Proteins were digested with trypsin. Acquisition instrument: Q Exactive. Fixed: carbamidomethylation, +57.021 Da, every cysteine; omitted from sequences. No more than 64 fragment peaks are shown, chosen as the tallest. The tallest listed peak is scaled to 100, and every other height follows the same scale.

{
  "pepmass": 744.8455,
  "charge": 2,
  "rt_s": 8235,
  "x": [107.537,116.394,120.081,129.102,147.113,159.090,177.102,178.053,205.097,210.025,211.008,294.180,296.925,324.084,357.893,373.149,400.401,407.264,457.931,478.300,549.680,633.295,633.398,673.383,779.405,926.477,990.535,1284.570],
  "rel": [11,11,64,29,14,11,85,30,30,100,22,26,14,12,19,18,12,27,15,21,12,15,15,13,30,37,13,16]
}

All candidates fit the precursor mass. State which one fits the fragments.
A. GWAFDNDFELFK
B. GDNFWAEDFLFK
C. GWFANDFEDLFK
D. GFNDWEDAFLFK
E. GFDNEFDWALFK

Which one? E, GFDNEFDWALFK.

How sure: confident, 99%
Labelled peaks: y1 = 147.113, y2 = 294.180, y3 = 407.264, y4 = 478.300, y6 = 779.405, y7 = 926.477, b2 = 205.097, y1-H2O = 129.102, a2 = 177.102, int. DWA = 373.149, immonium F = 120.081, immonium W = 159.090